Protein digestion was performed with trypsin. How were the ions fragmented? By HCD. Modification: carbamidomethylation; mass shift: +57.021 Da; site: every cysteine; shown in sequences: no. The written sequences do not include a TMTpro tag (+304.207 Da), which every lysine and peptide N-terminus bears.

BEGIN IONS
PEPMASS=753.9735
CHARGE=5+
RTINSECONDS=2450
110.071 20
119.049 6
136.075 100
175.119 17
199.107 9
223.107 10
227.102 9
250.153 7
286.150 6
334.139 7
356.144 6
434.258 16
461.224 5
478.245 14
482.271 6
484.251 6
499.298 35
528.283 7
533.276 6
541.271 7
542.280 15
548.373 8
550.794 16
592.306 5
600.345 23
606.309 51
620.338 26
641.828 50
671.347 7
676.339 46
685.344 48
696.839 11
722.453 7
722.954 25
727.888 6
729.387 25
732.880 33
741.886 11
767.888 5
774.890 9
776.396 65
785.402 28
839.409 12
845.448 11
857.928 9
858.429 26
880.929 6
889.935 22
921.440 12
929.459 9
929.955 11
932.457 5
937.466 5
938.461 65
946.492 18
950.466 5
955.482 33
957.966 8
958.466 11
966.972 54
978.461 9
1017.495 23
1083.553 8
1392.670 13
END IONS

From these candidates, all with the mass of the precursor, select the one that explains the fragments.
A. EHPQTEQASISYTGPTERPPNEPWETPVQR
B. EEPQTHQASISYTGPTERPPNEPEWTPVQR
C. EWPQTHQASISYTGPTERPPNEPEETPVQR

Option C. Compare the matched b and y ions: 7 for A, 6 for B and 27 for C.

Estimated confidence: confident, 99%
Assigned peaks: 110.071 = immonium H; 136.075 = immonium Y; 175.119 = y1; 199.107 = PT internal; 227.102 = EP internal; 250.153 = y4^2; 286.150 = y2-NH3; 356.144 = EPE internal; 434.258 = b1; 478.245 = y8^2; 482.271 = y4-NH3; 484.251 = PTER internal; 499.298 = y4; 533.276 = b6-H2O^2; 542.280 = b6^2; 600.345 = y5; 606.309 = b7^2; 620.338 = b2; 641.828 = b8^2; 676.339 = b9-H2O^2; 685.344 = b9^2; 696.839 = y12^2; 729.387 = y6; 732.880 = b10-H2O^2; 741.886 = b10^2; 774.890 = y13^2; 776.396 = b11-H2O^2; 785.402 = b11^2; 839.409 = y14^2; 845.448 = b4; 857.928 = b12-H2O^2; 858.429 = y7; 880.929 = y15-H2O^2; 889.935 = y15^2; 929.459 = b5-NH3; 929.955 = y16-NH3^2; 937.466 = y8-H2O; 938.461 = y16^2; 946.492 = b5; 955.482 = y8; 957.966 = y17-H2O^2; 958.466 = y17-NH3^2; 966.972 = y17^2; 1017.495 = y18^2; 1083.553 = b6; 1392.670 = y12